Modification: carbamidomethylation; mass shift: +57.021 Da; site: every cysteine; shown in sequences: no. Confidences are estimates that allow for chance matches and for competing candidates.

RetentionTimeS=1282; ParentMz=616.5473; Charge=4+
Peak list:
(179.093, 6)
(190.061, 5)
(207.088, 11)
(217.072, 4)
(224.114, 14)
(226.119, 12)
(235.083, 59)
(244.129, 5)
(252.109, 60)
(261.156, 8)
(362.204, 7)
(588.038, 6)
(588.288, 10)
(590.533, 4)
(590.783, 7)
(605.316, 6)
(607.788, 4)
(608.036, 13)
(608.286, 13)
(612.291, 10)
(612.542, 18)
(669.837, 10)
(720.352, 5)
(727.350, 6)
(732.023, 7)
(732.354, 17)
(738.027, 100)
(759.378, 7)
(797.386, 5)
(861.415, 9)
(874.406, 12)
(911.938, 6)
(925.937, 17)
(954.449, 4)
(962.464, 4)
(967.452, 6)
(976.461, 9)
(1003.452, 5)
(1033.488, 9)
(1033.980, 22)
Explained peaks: y2+ +NK = 261.156, y3+ +T = 362.204, y6+ +TQE = 720.352, y10++ = 605.316, y11++ +E = 669.837, y12++ +D = 727.350, y19+++ = 738.027, y20++++ +H = 588.038, b2+ +NH = 252.109, y2-NH3+ = 244.129, b2-NH3+ = 235.083, a2+ = 224.114, prec-NH3++++ = 612.291, y20++++ 13C = 588.288, prec-NH3++++ 13C = 612.542
Rank 1: NHPVRFGSDDEGRYLTQETNK - good
Mods: none
Formula: C104H159N33O37
Error: +1.1 ppm
Protein's organism: Homo sapiens
Observed mass: 2462.160 Da
Residues the ladder does not order: P3-D9, G12-L15, T16-E18, N20-K21

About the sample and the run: The sample was sourced from Homo sapiens. Conditions of this sample: material: breast milk. The proteins were cleaved with trypsin. Which fragmentation method? HCD.